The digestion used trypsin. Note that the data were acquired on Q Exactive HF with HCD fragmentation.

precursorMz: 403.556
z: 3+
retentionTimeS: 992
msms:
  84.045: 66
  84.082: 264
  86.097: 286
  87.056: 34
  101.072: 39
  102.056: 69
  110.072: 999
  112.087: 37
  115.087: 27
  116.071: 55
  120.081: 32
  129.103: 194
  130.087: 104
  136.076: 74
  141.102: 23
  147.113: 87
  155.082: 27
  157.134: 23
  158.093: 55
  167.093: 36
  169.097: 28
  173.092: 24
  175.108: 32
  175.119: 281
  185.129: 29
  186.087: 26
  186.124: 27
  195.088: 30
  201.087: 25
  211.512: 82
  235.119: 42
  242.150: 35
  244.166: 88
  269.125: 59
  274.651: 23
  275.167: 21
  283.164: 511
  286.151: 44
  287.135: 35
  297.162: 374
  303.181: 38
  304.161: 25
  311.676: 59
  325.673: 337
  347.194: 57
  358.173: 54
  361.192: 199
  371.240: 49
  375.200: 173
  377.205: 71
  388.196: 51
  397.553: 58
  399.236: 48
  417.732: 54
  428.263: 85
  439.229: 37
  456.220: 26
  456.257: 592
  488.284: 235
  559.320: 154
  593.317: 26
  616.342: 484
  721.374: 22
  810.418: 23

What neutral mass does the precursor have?
From (m/z − 1.00728) × 3 we get 1207.646 Da.

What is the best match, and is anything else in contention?
REIGHGALAER
Confidence: confident

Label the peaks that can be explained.
imm. E-H2O at 84.045 | imm. L/I at 86.097 | imm. E at 102.056 | imm. H at 110.072 | imm. R-NH3 at 112.087 | internal AL-CO at 157.134 | y1-NH3 at 158.093 | internal GH-CO at 167.093 | internal AE-CO at 173.092 | y1 at 175.119 | internal AL at 185.129 | internal GH at 195.088 | internal AE at 201.087 | internal GAL at 242.150 | b2-NH3 at 269.125 | b2 at 286.151 | y2-NH3 at 287.135 | b5(2+) at 297.162 | y2 at 304.161 | b6(2+) at 325.673 | y3-NH3 at 358.173 | b7(2+) at 361.192 | a3 at 371.240 | y3 at 375.200 | y7(2+) at 377.205 | precursor-H2O(3+) at 397.553 | b3 at 399.236 | b8(2+) at 417.732 | a4 at 428.263 | b4-NH3 at 439.229 | b4 at 456.257 | y4 at 488.284 | y5 at 559.320 | b5 at 593.317 | y6 at 616.342 | b7 at 721.374 | y8 at 810.418

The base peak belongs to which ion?
The annotation at m/z 110.072 is imm. H, which stands for the immonium ion of histidine.

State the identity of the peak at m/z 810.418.
It is y8 at m/z 810.418: the last 8 residues (GHGALAER), charge 1+.

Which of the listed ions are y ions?
y1, y2, y3, y4, y5, y6, y7 and y8.